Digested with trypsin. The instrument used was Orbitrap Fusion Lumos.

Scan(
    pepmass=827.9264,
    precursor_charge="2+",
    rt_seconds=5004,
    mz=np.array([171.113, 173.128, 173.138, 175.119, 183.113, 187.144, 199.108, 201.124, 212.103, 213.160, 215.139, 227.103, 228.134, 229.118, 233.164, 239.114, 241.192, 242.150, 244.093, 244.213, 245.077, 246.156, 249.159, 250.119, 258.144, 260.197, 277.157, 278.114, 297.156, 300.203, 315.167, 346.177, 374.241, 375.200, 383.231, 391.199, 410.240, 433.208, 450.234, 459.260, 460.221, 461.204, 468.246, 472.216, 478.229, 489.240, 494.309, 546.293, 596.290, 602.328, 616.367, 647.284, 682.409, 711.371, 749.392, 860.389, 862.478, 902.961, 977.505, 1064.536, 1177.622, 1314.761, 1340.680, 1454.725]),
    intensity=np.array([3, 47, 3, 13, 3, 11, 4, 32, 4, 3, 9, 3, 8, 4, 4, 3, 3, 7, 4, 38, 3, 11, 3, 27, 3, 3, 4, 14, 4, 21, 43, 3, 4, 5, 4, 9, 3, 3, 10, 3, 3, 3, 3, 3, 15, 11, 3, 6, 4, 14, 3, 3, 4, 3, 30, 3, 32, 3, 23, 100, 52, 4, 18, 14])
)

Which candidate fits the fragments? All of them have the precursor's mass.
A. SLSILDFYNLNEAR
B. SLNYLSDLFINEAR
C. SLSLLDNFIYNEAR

The answer is B, SLNYLSDLFINEAR. Count of matched b and y ions: 7 for A, 15 for B and 6 for C.

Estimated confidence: secure, 99%
Ion assignments: 175.119 [y1 +R], 246.156 [y2 +A], 375.200 [y3 +E], 489.240 [y4 +N], 602.328 [y5 +I], 749.392 [y6 +F], 862.478 [y7 +L], 977.505 [y8 +D], 1064.536 [y9 +S], 1177.622 [y10 +L], 1340.680 [y11 +Y], 1454.725 [y12 +N], 201.124 [b2 +SL], 315.167 [b3 +N], 478.229 [b4 +Y], 472.216 [y4-NH3], 183.113 [b2-H2O], 297.156 [b3-H2O], 460.221 [b4-H2O], 461.204 [b4-NH3], 173.128 [a2], 450.234 [a4], 228.134 [int(LN)], 229.118 [int(DL)], 244.093 [int(NE)], 249.159 [int(YL-CO)], 250.119 [int(NY-CO)], 277.157 [int(YL)], 278.114 [int(NY)], 374.241 [int(LFI)], 391.199 [int(LNY)]